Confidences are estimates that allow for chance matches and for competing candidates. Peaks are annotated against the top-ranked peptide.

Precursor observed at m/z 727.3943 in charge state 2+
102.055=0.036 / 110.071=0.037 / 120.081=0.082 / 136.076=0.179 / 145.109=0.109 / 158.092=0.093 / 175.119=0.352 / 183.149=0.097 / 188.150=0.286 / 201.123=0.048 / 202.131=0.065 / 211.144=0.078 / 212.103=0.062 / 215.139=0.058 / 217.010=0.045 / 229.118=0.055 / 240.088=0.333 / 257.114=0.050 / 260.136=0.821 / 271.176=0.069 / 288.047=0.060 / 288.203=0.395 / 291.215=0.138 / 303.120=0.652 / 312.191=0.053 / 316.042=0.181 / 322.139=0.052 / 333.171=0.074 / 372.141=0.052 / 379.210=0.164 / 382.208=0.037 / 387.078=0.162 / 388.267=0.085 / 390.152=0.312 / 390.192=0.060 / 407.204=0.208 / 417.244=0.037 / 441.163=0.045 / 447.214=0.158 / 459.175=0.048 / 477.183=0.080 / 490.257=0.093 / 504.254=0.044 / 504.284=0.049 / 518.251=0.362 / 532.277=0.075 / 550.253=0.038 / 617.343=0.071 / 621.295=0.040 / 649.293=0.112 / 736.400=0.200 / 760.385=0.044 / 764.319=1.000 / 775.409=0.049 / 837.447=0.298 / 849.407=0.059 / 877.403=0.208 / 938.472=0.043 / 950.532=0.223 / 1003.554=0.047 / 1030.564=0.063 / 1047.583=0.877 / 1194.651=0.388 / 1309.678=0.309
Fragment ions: y1 (175.119) | y2 (288.203) | y3 (417.244) | y6 (736.400) | y7 (837.447) | y8 (950.532) | y9 (1047.583) | y10 (1194.651) | b1 (260.136) | b2 (407.204) | b3 (504.254) | b4 (617.343) | b6 (775.409) | b7 (938.472) | y1-NH3 (158.092) | y2-NH3 (271.176) | y9-NH3 (1030.564) | a2 (379.210) | int. PL-CO (183.149) | int. VE-CO (201.123) | int. PL (211.144) | int. LT (215.139) | int. VE (229.118) | int. PLT (312.191) | int. TGY (322.139) | int. PLTGY (532.277) | imm(E) (102.055) | imm(F) (120.081) | imm(Y) (136.076) | tag ion (145.109)
Suggested sequence: [+144.1021]-DFPLTGYVELR
Reliability: confident, 99%
Chemical formula: C65[13C]3H104N15[15N]O19 | Matched intensity: 50% | Cleavages seen: 10 of 10 | From protein: NADH dehydrogenase [ubiquinone] iron-sulfur protein 3, mitochondrial (Ndufs3, Q9DCT2) | Stretches of unproven order: none

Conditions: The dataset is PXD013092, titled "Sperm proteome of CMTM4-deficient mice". The origin of the sample is Mus musculus. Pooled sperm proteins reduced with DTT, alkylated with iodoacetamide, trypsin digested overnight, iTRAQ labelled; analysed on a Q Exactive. Sample details: material: sperm; itraq mix: Cmtm4 knockout and wild type. For digestion, trypsin was used. Run on Q Exactive.